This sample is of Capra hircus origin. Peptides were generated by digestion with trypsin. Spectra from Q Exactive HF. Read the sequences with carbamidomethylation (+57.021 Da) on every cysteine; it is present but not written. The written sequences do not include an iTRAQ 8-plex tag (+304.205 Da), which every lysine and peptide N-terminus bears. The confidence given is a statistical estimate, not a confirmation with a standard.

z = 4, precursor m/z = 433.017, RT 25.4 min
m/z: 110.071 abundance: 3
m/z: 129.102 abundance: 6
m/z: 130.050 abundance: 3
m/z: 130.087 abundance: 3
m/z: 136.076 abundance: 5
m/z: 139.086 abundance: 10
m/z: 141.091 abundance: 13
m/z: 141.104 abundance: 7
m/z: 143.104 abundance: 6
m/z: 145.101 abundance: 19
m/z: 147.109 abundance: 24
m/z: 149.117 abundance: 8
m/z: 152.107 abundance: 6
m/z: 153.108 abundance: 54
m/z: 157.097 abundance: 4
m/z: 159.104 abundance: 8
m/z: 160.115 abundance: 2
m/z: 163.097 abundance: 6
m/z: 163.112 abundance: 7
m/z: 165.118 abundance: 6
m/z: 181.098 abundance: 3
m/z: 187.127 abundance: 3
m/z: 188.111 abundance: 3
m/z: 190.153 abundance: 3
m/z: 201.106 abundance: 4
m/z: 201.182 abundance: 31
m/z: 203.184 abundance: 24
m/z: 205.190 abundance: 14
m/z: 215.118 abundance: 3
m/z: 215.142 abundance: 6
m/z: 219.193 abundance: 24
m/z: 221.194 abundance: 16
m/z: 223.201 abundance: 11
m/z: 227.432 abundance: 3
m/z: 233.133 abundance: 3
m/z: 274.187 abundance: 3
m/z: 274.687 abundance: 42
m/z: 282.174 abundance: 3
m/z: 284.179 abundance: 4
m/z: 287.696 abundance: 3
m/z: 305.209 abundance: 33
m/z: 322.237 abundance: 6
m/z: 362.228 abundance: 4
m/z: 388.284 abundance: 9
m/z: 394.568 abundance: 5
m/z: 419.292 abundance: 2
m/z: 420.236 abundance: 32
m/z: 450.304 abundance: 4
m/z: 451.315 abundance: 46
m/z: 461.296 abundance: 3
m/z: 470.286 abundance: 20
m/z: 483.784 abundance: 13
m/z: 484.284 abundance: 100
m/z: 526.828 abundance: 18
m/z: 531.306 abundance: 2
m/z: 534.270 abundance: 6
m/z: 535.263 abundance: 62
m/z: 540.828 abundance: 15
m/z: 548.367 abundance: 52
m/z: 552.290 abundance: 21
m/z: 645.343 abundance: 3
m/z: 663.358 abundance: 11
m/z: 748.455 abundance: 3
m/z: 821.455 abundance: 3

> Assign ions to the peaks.
484.284 → b3++
535.263 → b2
548.367 → y2
451.315 → y1
274.687 → y2++
305.209 → tag ion
420.236 → b1
540.828 → b4++

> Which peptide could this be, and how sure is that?
DDKLTPK
How sure: confident

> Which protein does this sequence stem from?
FERM domain-containing protein (A0A8C2NYH4), residues 238 to 244; number of other genes with the same peptide: 6.